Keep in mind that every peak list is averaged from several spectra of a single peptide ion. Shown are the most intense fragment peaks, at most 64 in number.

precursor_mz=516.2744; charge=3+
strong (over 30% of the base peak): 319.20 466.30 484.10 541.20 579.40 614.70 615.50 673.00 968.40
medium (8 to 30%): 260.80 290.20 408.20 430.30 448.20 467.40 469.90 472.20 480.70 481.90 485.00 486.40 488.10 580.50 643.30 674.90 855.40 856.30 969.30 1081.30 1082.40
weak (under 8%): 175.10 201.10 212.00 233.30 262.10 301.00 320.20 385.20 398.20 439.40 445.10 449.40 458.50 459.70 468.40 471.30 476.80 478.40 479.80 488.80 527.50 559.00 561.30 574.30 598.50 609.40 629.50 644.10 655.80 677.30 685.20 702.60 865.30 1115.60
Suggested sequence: LPPMPFDGILFGSR (confidence 0.99)
Intensity explained: 57% | Bond coverage: 7 of 13 | Protein match: Fatty acid synthase subunit beta (fas1, Q9UUG0) | Residues whose order the peaks leave open: L1-M4, P5-G8
Annotated peaks: 175.10: y1, 262.10: y2, 319.20: y3, 466.30: y4, 579.40: y5, 439.40: b4, 855.40: b8, 968.40: b9, 541.20: b10^2, 614.70: b11^2, 643.30: b12^2, 448.20: y4-H2O, 561.30: y5-H2O, 290.20: b3-H2O or y5^2, 467.40: y4 M+1, 580.50: y5 M+1, 969.30: b9 M+1

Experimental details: This sample is of Schizosaccharomyces pombe origin. Ion dissociation was performed by CID. The fragment scans are low resolution (about ±0.5 m/z).